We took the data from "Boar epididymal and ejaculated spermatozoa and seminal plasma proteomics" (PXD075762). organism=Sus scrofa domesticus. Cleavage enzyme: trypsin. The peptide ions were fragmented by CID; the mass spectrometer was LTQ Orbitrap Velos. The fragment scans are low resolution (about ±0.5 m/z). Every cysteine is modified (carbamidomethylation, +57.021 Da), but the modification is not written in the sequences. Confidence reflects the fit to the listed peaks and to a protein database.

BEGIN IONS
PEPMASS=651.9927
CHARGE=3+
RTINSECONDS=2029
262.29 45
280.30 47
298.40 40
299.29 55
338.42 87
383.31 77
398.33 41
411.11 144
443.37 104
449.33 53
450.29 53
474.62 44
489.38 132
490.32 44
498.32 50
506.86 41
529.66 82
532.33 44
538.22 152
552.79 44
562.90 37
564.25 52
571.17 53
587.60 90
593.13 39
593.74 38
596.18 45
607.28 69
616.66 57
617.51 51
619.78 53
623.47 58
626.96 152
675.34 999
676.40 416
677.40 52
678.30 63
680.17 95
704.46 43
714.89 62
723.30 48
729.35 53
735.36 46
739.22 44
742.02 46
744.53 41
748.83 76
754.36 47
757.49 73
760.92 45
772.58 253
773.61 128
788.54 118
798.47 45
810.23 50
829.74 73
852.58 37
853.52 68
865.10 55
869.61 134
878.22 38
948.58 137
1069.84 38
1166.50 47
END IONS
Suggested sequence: [-17.0265]-QSVLGQKPGCKIPECNR, 90%
Mods: cyclisation to pyroglutamate on the N-terminus | Calculated mass: 1952.9561 Da | Precursor mass error: +0.1 ppm | Share of listed intensity explained: 39% | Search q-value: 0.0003 | Taxon: Sus scrofa | Measured neutral mass: 1952.956 Da | Order not shown by the fragments: Q1-L4, G5-K11, P13-E14, C15-R17
Peaks accounted for: 338.42 is y(5)^2, 449.33 is y(3), 675.34 is y(5), 676.40 is y(5) 13C, 680.17 is y(11)^2 or b(13)-H2O^2, 772.58 is y(13)^2, 788.54 is y(6), 869.61 is y(15)-H2O^2, 1166.50 is b(11)